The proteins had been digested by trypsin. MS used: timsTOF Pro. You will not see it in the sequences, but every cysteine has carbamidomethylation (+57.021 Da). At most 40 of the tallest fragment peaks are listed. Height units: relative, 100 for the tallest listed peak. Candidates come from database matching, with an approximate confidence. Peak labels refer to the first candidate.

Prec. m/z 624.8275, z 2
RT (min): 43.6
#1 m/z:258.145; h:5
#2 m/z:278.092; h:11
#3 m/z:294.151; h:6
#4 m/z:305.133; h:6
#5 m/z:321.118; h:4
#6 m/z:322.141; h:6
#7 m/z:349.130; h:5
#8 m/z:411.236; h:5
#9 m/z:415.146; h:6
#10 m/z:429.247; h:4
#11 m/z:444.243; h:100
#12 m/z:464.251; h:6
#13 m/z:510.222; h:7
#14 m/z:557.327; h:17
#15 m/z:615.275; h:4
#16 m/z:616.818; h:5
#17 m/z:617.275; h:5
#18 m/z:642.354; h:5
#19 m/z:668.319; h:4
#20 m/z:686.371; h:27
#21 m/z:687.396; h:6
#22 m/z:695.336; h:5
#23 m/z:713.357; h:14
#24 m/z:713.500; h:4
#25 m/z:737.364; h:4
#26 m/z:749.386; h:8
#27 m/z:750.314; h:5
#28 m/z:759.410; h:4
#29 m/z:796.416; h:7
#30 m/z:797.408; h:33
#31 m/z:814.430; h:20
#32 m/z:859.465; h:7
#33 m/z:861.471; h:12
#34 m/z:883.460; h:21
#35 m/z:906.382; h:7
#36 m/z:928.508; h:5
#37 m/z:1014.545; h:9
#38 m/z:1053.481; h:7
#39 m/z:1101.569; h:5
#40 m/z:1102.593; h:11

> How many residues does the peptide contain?
11 residues in total.

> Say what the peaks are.
258.15 y2-H2O; 322.14 b3; 444.24 y4; 557.33 y5; 686.37 y6; 796.42 y7-H2O; 797.41 y7-NH3; 814.43 y7; 1014.55 y9; 1101.57 y10

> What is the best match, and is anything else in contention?
FSSLQELPAEK - firm, 99%

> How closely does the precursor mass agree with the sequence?
The computed m/z is 624.8272; the error is therefore +0.5 ppm.